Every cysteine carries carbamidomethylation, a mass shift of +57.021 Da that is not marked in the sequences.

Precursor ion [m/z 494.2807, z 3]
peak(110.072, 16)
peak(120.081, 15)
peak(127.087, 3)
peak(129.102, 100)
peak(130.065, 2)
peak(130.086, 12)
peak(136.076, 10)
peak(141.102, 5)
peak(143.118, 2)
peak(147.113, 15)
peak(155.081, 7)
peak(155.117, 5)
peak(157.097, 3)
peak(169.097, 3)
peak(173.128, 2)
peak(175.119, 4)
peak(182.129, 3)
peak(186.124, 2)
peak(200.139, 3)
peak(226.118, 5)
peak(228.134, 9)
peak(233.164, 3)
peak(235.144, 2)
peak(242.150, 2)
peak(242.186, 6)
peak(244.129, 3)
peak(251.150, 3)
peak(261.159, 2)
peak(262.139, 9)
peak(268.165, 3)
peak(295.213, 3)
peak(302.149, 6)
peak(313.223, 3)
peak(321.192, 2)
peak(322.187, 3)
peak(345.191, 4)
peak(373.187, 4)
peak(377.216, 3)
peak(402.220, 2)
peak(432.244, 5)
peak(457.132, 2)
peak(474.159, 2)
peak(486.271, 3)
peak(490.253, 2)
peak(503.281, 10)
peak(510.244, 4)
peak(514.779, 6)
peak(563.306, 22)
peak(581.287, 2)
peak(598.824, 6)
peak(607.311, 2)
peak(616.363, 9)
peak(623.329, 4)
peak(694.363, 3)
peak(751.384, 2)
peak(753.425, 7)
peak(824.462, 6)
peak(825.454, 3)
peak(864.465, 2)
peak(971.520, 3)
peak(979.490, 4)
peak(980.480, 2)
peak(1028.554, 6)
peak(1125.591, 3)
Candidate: (+43.01)-IKAPGFAHLAGLDK (confident)
Modified residues: carbamylation on the N-terminus
Elemental formula: C68H109N19O18
Theoretical neutral mass: 1479.8198 Da
Precursor error: +0.3 ppm
Backbone bonds with an ion: 12 of 13
Protein match: NADH dehydrogenase [ubiquinone] iron-sulfur protein 2, mitochondrial (NDUFS2, O75306)
Observed mass: 1479.820 Da
Order not fixed by the main ion series: G11-L12
Peak annotations: 147.11 (y1), 262.14 (y2), 432.24 (y4), 503.28 (y5), 616.36 (y6), 753.43 (y7), 377.22 (y7++), 824.46 (y8), 971.52 (y9), 486.27 (y9++), 1028.55 (y10), 514.78 (y10++), 563.31 (y11++), 598.82 (y12++), 157.10 (b1), 130.09 (y1-NH3), 244.13 (y2-H2O), 268.17 (b2-NH3), 129.10 (a1), 127.09 (int. PG-CO), 141.10 (int. AP-CO), 155.08 (int. PG), 169.10 (int. AP), 200.14 (int. KA), 226.12 (int. APG), 242.15 (int. LAG), 251.15 (int. HL), 302.15 (int. PGF), 322.19 (int. AHL), 373.19 (int. APGF), 510.24 (int. PGFAH), 623.33 (int. PGFAHL), 110.07 (imm. H), 120.08 (imm. F)

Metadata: Species sampled: Homo sapiens. The sample was digested using trypsin. Precursors were fragmented using HCD.